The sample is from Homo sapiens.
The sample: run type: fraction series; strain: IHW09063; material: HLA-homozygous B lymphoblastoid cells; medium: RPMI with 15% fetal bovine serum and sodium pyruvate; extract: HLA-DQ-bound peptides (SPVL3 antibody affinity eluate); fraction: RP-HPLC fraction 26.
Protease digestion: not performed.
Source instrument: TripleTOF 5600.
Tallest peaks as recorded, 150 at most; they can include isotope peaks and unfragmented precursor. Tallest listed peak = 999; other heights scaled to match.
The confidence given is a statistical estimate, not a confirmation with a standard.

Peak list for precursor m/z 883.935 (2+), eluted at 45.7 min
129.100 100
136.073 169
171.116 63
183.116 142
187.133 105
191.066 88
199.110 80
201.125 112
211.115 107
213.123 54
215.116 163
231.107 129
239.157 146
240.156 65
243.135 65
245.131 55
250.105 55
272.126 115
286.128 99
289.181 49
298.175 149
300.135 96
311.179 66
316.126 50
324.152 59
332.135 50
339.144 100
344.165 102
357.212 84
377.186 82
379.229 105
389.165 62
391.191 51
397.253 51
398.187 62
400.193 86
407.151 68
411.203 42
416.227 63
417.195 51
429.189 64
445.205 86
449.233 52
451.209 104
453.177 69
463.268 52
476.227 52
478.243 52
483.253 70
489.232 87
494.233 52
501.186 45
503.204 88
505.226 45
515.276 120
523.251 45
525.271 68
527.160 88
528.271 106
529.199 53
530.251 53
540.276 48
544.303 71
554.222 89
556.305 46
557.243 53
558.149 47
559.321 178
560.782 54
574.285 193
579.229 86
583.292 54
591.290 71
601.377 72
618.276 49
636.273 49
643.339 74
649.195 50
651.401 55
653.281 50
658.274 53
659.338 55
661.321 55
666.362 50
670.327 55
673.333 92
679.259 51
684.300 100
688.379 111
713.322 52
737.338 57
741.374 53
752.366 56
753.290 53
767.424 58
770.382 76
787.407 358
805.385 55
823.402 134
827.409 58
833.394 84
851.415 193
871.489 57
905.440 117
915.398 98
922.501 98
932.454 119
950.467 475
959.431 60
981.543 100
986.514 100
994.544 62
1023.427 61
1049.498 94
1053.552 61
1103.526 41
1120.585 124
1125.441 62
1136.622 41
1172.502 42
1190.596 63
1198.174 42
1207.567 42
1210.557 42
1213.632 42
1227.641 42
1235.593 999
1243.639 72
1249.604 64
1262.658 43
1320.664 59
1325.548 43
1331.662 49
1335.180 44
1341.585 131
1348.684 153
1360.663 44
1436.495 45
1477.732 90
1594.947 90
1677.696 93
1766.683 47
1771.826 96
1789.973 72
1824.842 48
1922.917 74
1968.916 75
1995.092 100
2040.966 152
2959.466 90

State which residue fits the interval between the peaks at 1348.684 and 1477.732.
A difference of 129.048 is observed; it matches glutamate (E), residue mass 129.043.

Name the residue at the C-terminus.
Glycine (G)

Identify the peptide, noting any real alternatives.
VPTVFENYVADIEVDG
Estimated confidence: 0.99

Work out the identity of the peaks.
- b11, 1235.593
- b8, 950.467
- b7, 787.407
- immonium Y, 136.073
- b12, 1348.684
- b3, 298.175
- b10, 1120.585
- b8-H2O, 932.454
- y3-H2O, 272.126
- b4-H2O, 379.229
- b13, 1477.732
- y2, 191.066
- internal-NYV, 377.186
- b7-NH3, 770.382
- b5, 544.303
- b4, 397.253
- b12-NH3, 1331.662
- b10-NH3, 1103.526

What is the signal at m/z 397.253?
m/z 397.253 is identified as b4, representing the first 4 residues (VPTV), charge 1+.